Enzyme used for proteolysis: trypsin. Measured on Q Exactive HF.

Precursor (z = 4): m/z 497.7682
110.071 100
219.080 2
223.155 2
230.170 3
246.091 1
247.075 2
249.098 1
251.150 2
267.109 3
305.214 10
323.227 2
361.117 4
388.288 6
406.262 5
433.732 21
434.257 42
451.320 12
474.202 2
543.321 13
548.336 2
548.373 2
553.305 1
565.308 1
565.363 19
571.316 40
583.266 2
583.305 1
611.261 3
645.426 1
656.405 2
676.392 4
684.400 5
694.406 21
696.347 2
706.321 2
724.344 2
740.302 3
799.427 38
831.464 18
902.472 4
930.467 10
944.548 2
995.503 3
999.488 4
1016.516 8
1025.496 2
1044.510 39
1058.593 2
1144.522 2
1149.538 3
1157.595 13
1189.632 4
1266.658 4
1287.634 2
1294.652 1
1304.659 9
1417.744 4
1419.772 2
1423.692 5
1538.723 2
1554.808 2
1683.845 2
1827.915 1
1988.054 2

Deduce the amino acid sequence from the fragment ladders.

The precursor is at m/z 497.7682, its charge is 4+, and its neutral mass is 1987.044 Da.

y series, C-terminal residue first, counted from water plus a proton (19.018):
y1 451.320: +432.302 = K(+304.21)
y2 565.363: +114.043 = N
y3 694.406: +129.043 = E
y4 831.464: +137.058 = H
y5 944.548: +113.084 = L/I
y6 1058.593: +114.045 = N
y7 1189.632: +131.039 = M
y8 1304.659: +115.027 = D
y9 1417.744: +113.085 = L/I
y10 1554.808: +137.064 = H
From the end of the y ladder to the whole peptide (MH+): 433.24 = E with the terminal +304.21

b ions read from the N-terminal end; the starting point is a proton (1.007):
b1 434.257: +433.250 = E with the terminal +304.21
b2 571.316: +137.059 = H
b3 684.400: +113.084 = L/I
b4 799.427: +115.027 = D
b5 930.467: +131.040 = M
b6 1044.510: +114.043 = N
b7 1157.595: +113.085 = L/I
b8 1294.652: +137.057 = H
b9 1423.692: +129.040 = E
The last b ion falls 546.35 short of MH+ minus water, which corresponds to maybe K(+304.21) + N; order not shown

The matched peptide reads [TMTpro]-EHLDMNLHENK[TMTpro] and has a calculated mass of 1987.044 Da. These steps cannot tell L from I.

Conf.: secure, 99%
Marked peaks:
mz,ion
110.071,immonium H
434.257,b1
571.316,b2
1044.510,b6
799.427,b4
694.406,y3
565.363,y2
831.464,y4
543.321,a2
1157.595,b7
451.320,y1
305.214,cleaved tag
930.467,b5
1304.659,y8
1016.516,a6
684.400,b3
1423.692,b9
406.262,a1
1417.744,y9
1266.658,a8
361.117,DMN internal
1189.632,y7
676.392,y3-H2O
902.472,a5
267.109,HE internal
1287.634,y8-NH3
474.202,LDMN internal
251.150,HL internal
944.548,y5
1058.593,y6
548.336,y2-NH3
1988.054,precursor
1554.808,y10
247.075,DM internal
656.405,a3
223.155,HL-CO internal
219.080,DM-CO internal
246.091,MN internal
1294.652,b8
249.098,HE-H2O internal
553.305,b2-H2O